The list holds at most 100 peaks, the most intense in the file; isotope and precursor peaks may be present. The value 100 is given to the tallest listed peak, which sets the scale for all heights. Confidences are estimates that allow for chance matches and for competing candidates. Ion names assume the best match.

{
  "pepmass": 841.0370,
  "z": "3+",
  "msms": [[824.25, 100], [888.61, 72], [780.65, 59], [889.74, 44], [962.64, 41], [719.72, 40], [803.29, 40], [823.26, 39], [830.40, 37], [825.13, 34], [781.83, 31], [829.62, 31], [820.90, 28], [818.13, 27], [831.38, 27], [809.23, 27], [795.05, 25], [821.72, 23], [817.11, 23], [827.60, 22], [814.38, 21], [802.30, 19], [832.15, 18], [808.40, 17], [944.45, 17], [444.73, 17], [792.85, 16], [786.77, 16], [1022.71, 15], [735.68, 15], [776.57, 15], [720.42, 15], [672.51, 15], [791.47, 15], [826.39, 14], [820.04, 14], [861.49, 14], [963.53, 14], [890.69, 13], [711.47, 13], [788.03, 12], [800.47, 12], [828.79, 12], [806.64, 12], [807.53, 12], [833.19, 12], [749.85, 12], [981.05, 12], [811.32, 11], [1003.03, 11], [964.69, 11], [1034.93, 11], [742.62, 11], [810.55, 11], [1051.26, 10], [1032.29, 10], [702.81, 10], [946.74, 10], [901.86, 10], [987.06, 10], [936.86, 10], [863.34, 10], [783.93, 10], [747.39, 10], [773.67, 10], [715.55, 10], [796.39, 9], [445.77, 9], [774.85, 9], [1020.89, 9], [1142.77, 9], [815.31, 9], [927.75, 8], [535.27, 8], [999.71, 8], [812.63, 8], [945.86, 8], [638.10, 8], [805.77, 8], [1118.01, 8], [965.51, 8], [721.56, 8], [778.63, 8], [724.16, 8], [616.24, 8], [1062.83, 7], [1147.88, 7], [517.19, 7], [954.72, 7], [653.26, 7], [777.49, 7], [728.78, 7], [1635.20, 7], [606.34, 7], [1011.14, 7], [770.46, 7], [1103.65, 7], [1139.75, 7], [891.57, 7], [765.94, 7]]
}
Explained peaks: 720.42 is y6; 791.47 is y7 +A; 888.61 is y8 +P; 444.73 is y8(2+); 638.10 is y11(2+) +EEQ; 780.65 is y14(2+) +PST; 945.86 is y17(2+) +TET; 861.49 is b8; 962.64 is b9 +T; 517.19 is y4-17; 616.24 is y5-17; 944.45 is b9-18; 721.56 is y6+i; 889.74 is y8+i; 963.53 is b9+i
Plausible peptides:
* SPTEESTETPSTEEQPASVEEEK | probable, 90%
Chemical formula: C102H161N25O49 | Precursor error: +0.7 ppm | Matched intensity: 21% | Protein's organism: Selaginella moellendorffii

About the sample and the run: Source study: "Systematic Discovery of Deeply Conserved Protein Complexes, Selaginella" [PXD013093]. The origin of the sample is Selaginella moellendorffii. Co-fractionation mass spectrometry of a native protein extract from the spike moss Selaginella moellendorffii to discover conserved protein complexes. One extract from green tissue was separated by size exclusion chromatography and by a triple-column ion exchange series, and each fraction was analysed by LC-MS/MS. Proteins were proteolysed with trypsin. The mass spectrometer used for acquisition was Orbitrap Fusion Lumos. Fragment tolerance: 0.5 m/z.